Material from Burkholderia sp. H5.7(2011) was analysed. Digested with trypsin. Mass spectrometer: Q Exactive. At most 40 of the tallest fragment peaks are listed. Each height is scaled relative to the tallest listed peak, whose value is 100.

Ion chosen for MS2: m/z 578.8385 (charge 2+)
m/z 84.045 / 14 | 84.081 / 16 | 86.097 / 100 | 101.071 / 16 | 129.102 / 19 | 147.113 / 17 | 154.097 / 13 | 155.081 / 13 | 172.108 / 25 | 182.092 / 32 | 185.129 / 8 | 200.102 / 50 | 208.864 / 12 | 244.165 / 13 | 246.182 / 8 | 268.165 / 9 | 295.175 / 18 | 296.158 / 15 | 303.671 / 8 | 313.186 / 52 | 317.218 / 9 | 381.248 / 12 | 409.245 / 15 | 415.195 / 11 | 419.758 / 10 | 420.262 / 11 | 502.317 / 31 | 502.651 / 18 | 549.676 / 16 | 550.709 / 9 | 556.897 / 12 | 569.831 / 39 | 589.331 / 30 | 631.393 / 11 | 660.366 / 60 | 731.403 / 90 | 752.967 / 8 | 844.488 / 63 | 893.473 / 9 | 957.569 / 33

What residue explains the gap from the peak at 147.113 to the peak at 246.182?
Spacing 99.069 -> valine (V), residue mass 99.068.

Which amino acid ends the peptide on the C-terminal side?
Lysine (K)

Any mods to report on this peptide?
No.

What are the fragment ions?
y1 = 147.113, y2 = 246.182, y3 = 317.218, y6 = 589.331, y7 = 660.366, y8 = 731.403, y9 = 844.488, y10 = 957.569, b2 = 200.102, b3 = 313.186, y1-H2O = 129.102, b2-H2O = 182.092, b3-NH3 = 296.158, b4-NH3 = 409.245, a1 = 101.071, a2 = 172.108, prec-H2O++ = 569.831, int(AI) = 185.129, immonium Q-NH3 = 84.045, immonium K-NH3 = 84.081, immonium L/I = 86.097

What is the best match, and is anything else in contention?
  QAIIAAGSQAVK, 99%

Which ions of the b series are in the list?
b2 and b3.

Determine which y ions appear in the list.
y1, y2, y3, y6, y7, y8, y9 and y10.

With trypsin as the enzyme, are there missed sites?
There are none.

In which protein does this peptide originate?
Dihydrolipoyl dehydrogenase (lpdA, A0AAQ0FEN1, Burkholderia cepacia), residues 265 to 276 (shared; other genes: 3).